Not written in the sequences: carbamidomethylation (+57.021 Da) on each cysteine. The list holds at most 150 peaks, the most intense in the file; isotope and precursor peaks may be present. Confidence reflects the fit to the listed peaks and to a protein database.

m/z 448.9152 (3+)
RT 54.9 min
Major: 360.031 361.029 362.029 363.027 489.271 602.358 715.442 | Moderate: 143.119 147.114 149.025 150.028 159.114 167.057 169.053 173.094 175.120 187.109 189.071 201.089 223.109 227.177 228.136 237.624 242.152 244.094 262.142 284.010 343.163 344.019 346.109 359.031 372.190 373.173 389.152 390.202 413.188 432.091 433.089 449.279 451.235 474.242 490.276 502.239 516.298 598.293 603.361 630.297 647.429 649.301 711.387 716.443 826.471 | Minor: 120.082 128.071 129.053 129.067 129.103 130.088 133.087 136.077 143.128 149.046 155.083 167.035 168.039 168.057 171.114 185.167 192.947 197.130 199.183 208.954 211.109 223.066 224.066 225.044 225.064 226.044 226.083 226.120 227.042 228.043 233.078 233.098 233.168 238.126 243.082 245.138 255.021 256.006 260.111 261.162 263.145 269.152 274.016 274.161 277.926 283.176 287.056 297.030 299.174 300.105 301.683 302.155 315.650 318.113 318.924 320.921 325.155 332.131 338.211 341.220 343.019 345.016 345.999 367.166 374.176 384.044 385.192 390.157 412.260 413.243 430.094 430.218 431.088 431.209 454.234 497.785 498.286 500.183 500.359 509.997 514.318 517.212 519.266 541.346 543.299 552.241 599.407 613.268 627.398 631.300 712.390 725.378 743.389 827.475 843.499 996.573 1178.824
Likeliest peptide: AEMGIQLIVQDK [99%]
Mods: none
Precursor neutral mass: 1343.724 Da
Assignments: y4+ 489.271, y5+ 602.358, y6+ 715.442, y2+ 262.142, y3-NH3+ 373.173, a2+ 173.094, y3+ 390.202, b4+ 389.152, b2+ 201.089, b5+ 502.239, y3-H2O+ 372.190, a5+ 474.242, y4+ iso1 490.276, y5+ iso1 603.361, y6+ iso1 716.443, b6+ 630.297, y7-NH3+ 826.471, y1+ 147.114, int(VQD) 343.163, y1-H2O+ 129.103, y7-NH3+ iso1 827.475, int(MGI) 302.155, b7+ 743.389, int(GIQ) 299.174, b6-NH3+ 613.268, int(MGIQ) 430.218, y7+ 843.499, b6+ iso1 631.300, int(IVQ) 341.220, int(EMG) 318.113, y4++ 245.138, y3-NH3+ iso1 374.176, b3+ 332.131, y9-NH3+ 996.573, b4+ iso1 390.157, int(GIQL) 412.260, b7-H2O+ 725.378, y2+ iso1 263.145, y5++ 301.683, y1-NH3+ 130.088, int(EMG-H2O) 300.105

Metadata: The sample comes from Homo sapiens. Enzyme: trypsin. The fragments were produced by HCD.